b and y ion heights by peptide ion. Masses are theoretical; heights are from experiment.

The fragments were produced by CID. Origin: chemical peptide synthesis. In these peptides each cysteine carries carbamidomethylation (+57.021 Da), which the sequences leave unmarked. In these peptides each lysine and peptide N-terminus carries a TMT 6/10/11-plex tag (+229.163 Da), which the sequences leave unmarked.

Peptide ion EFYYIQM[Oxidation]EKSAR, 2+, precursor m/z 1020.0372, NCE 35
690.446	50	y4
832.408	50	b4
840.935	50	y11²⁺
945.492	100	b5

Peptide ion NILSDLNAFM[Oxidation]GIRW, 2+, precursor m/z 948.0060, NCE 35
344.213	25	b1
457.297	25	b2
570.381	25	b3
772.440	100	b5
845.961	25	b13²⁺
885.524	12	b6
999.567	12	b7
1070.604	12	b8
1123.572	62	y9
1217.673	12	b9
1325.631	25	y11
1438.715	12	y12

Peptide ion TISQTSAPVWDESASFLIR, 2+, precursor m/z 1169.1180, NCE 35
331.218	1	b1
444.302	10	b2
531.334	9	b3
548.355	3	y4
635.388	4	y5
659.393	21	b4
661.841	1	y11²⁺
706.425	3	y6
760.440	21	b5
789.402	1	y14²⁺
793.457	27	y7
847.472	31	b6
918.509	71	b7
922.499	73	y8
1004.013	3	y18²⁺
1015.562	2	b8
1037.526	15	y9
1114.631	21	b9
1223.605	22	y10
1300.710	9	b10
1322.674	5	y11
1415.737	41	b11
1419.727	100	y12
1490.764	19	y13
1544.779	13	b12
1577.796	28	y14
1631.811	3	b13
1678.844	17	y15
1702.849	5	b14
1789.881	7	b15
1806.902	6	y16
1893.934	18	y17
1936.949	1	b16

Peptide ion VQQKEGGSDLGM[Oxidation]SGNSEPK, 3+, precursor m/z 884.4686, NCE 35
329.239	4	b1
376.276	12	y1
457.297	4	b2
471.810	5	b4²⁺
473.328	40	y2
474.253	13	y7²⁺
536.332	16	b5²⁺
547.771	2	y8²⁺
564.843	3	b6²⁺
576.282	2	y9²⁺
585.356	4	b3
593.353	3	b7²⁺
602.371	4	y3
636.869	2	b8²⁺
689.403	8	y4
690.337	5	y11²⁺
694.383	100	b9²⁺
733.853	3	y12²⁺
750.925	16	b10²⁺
762.364	11	y13²⁺
779.435	16	b11²⁺
790.875	6	y14²⁺
803.446	8	y5
852.953	75	b12²⁺
855.396	9	y15²⁺
860.468	11	y6
896.469	2	b13²⁺
924.980	2	b14²⁺
942.614	4	b4
947.500	9	y7
982.001	9	b15²⁺
1025.517	7	b16²⁺
1034.025	2	y16²⁺
1071.656	5	b5
1090.039	8	b17²⁺
1094.535	2	y8
1098.054	2	y17²⁺
1128.678	1	b6
1138.565	4	b18²⁺
1151.556	4	y9
1162.084	2	y18²⁺
1185.699	2	b7
1264.641	10	y10
1272.731	1	b8
1387.758	4	b9
1500.842	1	b10
1523.721	2	y13
1580.742	2	y14

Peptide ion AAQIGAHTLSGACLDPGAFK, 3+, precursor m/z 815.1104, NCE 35
301.207	4	b1
372.244	3	b2
374.731	3	y5²⁺
376.276	16	y1
432.245	3	y6²⁺
439.756	7	b7²⁺
488.787	1	y7²⁺
490.280	13	b8²⁺
500.303	3	b3
523.344	11	y2
546.822	9	b9²⁺
568.802	2	y8²⁺
590.338	15	b10²⁺
594.381	4	y3
604.321	4	y9²⁺
613.387	5	b4
618.849	16	b11²⁺
632.831	3	y10²⁺
651.403	9	y4
654.367	34	b12²⁺
670.409	7	b5
676.348	2	y11²⁺
732.890	3	y12²⁺
734.382	30	b13²⁺
741.446	16	b6
748.456	100	y5
783.413	39	y13²⁺
790.924	16	b14²⁺
848.438	72	b15²⁺
851.943	2	y14²⁺
863.482	22	y6
878.505	7	b7
887.461	4	y15²⁺
896.964	5	b16²⁺
925.475	3	b17²⁺
960.994	13	b18²⁺
972.514	3	y17²⁺
976.567	14	y7
979.552	4	b8
1034.528	13	b19²⁺
1072.062	2	y19²⁺
1092.636	4	b9
1136.597	13	y8
1179.668	1	b10
1207.634	3	y9
1264.656	7	y10
1307.727	1	b12
1351.688	8	y11
1464.772	2	y12
1565.819	1	y13
1695.869	1	b15

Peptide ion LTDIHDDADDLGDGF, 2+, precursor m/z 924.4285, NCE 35
343.254	4	b1
444.302	3	b2
508.240	5	y5
555.785	6	b8²⁺
559.329	47	b3
588.726	1	y11²⁺
613.299	16	b9²⁺
623.267	4	y6
645.268	11	y12²⁺
670.812	99	b10²⁺
672.413	19	b4
702.781	5	y13²⁺
727.354	37	b11²⁺
738.294	2	y7
753.305	3	y14²⁺
755.865	32	b12²⁺
809.472	22	b5
813.378	100	b13²⁺
841.889	54	b14²⁺
1039.526	15	b7
1110.563	8	b8
1176.444	5	y11
1225.590	13	b9
1289.528	12	y12
1340.617	14	b10
1453.701	3	b11
1505.603	2	y14

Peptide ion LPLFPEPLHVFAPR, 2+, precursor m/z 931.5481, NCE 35
272.172	2	y2
343.209	94	y3
440.307	7	b2
468.774	7	y8²⁺
490.277	11	y4
533.296	1	y9²⁺
553.391	38	b3
581.822	14	y10²⁺
589.346	10	y5
637.379	11	b9²⁺
655.356	20	y11²⁺
686.913	13	b10²⁺
700.460	100	b4
711.898	2	y12²⁺
726.405	10	y6
760.425	89	y13²⁺
795.966	26	b12²⁺
797.512	4	b5
839.489	5	y7
844.492	2	b13²⁺
936.541	63	y8

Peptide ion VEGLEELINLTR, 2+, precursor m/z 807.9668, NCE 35
276.167	2	y2
329.239	28	b1
389.251	5	y3
458.281	45	b2
503.294	14	y4
515.303	16	b3
616.378	20	y5
628.387	31	b4
729.462	53	y6
757.429	72	b5
858.504	50	y7
886.472	71	b6
987.547	16	y8
999.556	71	b7
1100.631	17	y9
1112.640	47	b8
1157.652	100	y10
1226.683	20	b9
1286.695	80	y11
1339.767	19	b10
1440.815	9	b11

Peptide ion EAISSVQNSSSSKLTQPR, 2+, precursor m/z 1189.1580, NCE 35
359.213	11	b1
430.250	27	b2
501.278	11	y4
543.334	35	b3
614.362	16	y5
630.366	31	b4
660.378	4	y10²⁺
717.398	20	b5
781.428	5	y12²⁺
816.466	23	b6
830.963	11	y13²⁺
874.479	8	y14²⁺
882.481	5	b13²⁺
917.995	16	y15²⁺
944.525	30	b7
971.620	24	y6
974.537	23	y16²⁺
989.547	11	b15²⁺
1010.055	38	y17²⁺
1053.576	43	b16²⁺
1058.652	32	y7
1102.102	24	b17²⁺
1145.600	100	b9
1232.632	26	b10
1319.664	42	b11
1406.696	9	b12
1433.791	36	y11
1561.850	72	y12
1660.918	19	y13
1747.950	23	y14
1763.954	19	b13
1834.982	70	y15
1877.038	15	b14
1948.066	11	y16
1978.086	5	b15

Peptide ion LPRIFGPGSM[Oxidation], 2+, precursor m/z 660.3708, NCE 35
343.254	75	b1
577.848	50	b9²⁺
913.582	50	b6
977.487	100	y9

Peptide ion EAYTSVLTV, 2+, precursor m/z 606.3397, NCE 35
219.134	36	y2
332.218	21	y3
431.286	21	y4
593.313	7	b3
781.393	7	b5
880.461	64	b6
993.545	100	b7

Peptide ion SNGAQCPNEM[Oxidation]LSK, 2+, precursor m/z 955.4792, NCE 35
317.202	6	b1
376.276	26	y1
431.245	14	b2
463.308	29	y2
488.267	14	b3
559.304	31	b4
576.392	23	y3
687.362	66	b5
723.427	20	y4
847.393	100	b6
1058.489	11	b8
1063.566	66	y7
1187.531	37	b9
1223.596	37	y8
1334.567	14	b10
1351.655	14	y9
1422.692	6	y10
1447.651	14	b11
1479.713	9	y11
1534.683	14	b12
1593.756	9	y12